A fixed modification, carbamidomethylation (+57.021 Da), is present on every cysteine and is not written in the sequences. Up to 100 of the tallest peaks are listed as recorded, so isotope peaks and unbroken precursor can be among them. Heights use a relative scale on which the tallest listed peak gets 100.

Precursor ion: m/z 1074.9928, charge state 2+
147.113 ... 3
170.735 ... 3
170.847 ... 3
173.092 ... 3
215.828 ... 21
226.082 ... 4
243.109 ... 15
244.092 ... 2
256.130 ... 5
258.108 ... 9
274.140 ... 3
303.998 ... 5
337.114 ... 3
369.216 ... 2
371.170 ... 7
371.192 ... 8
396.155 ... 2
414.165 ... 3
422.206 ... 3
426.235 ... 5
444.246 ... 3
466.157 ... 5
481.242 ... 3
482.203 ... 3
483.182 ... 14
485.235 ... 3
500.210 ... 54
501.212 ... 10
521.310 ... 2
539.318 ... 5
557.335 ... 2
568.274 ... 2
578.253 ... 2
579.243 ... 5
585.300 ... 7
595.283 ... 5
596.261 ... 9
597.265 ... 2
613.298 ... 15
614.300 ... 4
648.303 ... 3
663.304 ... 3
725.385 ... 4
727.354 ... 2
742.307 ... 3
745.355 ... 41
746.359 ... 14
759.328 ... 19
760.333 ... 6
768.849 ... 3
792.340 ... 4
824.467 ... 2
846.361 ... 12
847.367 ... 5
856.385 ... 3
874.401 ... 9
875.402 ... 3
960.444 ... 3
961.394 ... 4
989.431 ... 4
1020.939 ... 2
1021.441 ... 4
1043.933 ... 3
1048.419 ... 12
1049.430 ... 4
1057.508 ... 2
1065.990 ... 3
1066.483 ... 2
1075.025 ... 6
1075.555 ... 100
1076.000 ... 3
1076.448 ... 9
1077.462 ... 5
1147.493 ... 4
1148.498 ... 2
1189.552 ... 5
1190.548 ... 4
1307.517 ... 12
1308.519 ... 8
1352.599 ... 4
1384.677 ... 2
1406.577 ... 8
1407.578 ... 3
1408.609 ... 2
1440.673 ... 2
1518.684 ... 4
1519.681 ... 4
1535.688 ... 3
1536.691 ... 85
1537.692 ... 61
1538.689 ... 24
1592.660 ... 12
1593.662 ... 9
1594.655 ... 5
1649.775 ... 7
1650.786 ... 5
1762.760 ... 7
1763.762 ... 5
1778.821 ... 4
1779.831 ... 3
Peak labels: y1 at 147.11, y4 at 422.21, y6 at 648.30, y7 at 745.36, y8 at 874.40, y9 at 989.43, y11 at 1189.55, y11(2+) at 595.28, y12 at 1352.60, y14 at 1536.69, y14(2+) at 768.85, y15 at 1649.78, y16 at 1778.82, b2 at 243.11, b3 at 371.17, b4 at 500.21, b5 at 613.30, b8 at 960.44, y7-H2O at 727.35, y8-H2O at 856.39, y14-H2O at 1518.68, y14-NH3 at 1519.68, b2-NH3 at 226.08, b4-H2O at 482.20, b4-NH3 at 483.18, b5-NH3 at 596.26, a5 at 585.30, parent-H2O(2+) at 1065.99, int QE at 258.11, int QEI at 371.19, int PSYLSD at 663.30, b4 iso1 at 501.21, b5-NH3 iso1 at 597.27, b5 iso1 at 614.30, y7 iso1 at 746.36, y8 iso1 at 875.40, parent-H2O(2+) iso1 at 1066.48, y11 iso1 at 1190.55, y14 iso1 at 1537.69, y14 iso2 at 1538.69, y15 iso1 at 1650.79, y16 iso1 at 1779.83
Likeliest peptide: NQQEIPSYLSDEPPEGSMK
How sure: 0.99
PTMs: none; Calculated mass: 2147.9681 Da; Cleavages seen: 12 of 18; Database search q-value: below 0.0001; Taxon: Bos taurus; Precursor neutral mass: 2147.971 Da; Residues whose order the peaks leave open: N1-Q2, P6-S7, L9-S10, P14-E15, G16-M18

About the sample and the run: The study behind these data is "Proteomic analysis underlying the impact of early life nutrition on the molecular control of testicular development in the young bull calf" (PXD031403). The sample is from Bos taurus. Conditions of this sample: material: testes parenchyma. Protease for the digest: trypsin. How were the spectra acquired? On Q Exactive, using HCD.